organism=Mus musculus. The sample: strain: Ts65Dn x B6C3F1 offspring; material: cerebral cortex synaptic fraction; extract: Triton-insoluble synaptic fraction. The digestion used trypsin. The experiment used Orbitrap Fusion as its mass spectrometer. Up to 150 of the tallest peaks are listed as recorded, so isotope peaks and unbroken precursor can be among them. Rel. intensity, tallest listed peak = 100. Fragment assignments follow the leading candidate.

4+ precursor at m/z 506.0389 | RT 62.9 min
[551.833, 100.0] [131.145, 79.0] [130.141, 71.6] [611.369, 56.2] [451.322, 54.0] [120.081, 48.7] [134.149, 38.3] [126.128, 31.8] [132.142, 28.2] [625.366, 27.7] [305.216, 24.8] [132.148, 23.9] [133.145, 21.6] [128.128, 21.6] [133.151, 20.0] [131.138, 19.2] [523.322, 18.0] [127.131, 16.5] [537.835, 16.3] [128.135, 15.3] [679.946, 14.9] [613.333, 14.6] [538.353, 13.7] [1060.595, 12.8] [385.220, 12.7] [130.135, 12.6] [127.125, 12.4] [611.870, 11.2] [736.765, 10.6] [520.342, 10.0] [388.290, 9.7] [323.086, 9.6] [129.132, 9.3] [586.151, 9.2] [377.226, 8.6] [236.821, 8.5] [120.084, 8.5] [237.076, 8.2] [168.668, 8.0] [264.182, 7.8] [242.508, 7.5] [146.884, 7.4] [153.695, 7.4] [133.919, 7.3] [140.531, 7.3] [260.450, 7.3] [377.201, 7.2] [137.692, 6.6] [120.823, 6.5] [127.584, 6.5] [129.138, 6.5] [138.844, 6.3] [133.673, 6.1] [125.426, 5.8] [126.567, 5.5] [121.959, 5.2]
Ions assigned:
b7++	551.833
reporter ion	131.145
reporter ion	130.141
y1	451.322
immonium F	120.081
reporter ion	134.149
reporter ion	126.128
reporter ion	132.142
b8++	625.366
intact tag	305.216
reporter ion	132.148
reporter ion	133.145
reporter ion	128.128
reporter ion	133.151
reporter ion	131.138
b6++	523.322
reporter ion	127.131
reporter ion	128.135
b5	613.333
y2	538.353
b3	385.220
reporter ion	130.135
reporter ion	127.125
y2-H2O	520.342
reporter ion	129.132
reporter ion	129.138
First choice: LRDVEK[TMTpro]GFM[Oxidation]SSK[TMTpro], probability 0.99
Molecular formula: C76[13C]14H151N19[15N]4O26S; Monoisotopic mass: 2020.1272 Da; Precursor error: -0.4 ppm; Backbone bonds with an ion: 7 of 11; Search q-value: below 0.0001; Neutral mass: 2020.126 Da